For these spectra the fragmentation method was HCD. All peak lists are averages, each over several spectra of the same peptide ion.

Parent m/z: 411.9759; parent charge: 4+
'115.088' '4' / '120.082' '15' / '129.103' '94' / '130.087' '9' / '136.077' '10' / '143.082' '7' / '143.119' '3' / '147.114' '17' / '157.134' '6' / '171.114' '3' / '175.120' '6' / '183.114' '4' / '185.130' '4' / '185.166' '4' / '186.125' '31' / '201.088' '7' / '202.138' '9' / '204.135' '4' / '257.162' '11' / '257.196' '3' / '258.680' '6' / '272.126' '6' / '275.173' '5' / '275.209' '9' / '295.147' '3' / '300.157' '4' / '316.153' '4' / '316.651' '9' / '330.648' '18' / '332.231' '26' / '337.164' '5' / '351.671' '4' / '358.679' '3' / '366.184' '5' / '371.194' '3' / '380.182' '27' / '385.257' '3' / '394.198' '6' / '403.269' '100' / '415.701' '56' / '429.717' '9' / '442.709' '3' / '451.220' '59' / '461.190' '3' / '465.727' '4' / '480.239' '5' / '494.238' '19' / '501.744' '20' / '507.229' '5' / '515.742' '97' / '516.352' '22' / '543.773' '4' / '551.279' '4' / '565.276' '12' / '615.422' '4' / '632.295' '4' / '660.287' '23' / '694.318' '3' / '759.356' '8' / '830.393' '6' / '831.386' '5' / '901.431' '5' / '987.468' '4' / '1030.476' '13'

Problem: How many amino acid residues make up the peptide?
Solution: 16 residues in total.

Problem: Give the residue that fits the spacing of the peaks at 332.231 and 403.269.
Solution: The gap is 71.038, which matches alanine (A), residue mass 71.037.

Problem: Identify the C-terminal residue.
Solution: K (lysine).

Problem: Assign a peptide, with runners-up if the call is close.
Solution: [+43.0058]-GVHEGHVAAEVIAGKK (99%)

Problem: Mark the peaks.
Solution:
ion	m/z
AA-CO internal	115.088
y1-H2O	129.103
y1-NH3	130.087
AA internal	143.082
VA-CO internal	143.119
y1	147.114
IA-CO internal	157.134
VA internal	171.114
IA internal	185.130
GK internal	186.125
AE internal	201.088
y4++	202.138
AGK internal	257.162
y2-H2O	257.196
y5++	258.680
AAE internal	272.126
y2	275.209
AEV internal	300.157
b6++	330.648
y3	332.231
b3	337.164
VHE internal	366.184
VAAE internal	371.194
b7++	380.182
y4-H2O	385.257
y4	403.269
b8++	415.701
b9++	451.220
HEGH internal	461.190
b10++	515.742
y5	516.352
b11++	565.276
y6	615.422
a6	632.295
b6	660.287
b7	759.356
b8	830.393
b8 isotope	831.386
b9	901.431
b10	1030.476

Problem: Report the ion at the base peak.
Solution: m/z: 403.269 | Ion: y4 | Description: the last 4 residues (AGKK), charge 1+

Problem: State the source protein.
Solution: Dihydrolipoyl dehydrogenase (lpdA, P0A9P0), residues 324 to 339.

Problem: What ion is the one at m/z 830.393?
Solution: m/z 830.393, ion b8, the first 8 residues (GVHEGHVA), charge 1+.

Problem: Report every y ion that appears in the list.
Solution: y1, y2, y3, y4, y5 and y6.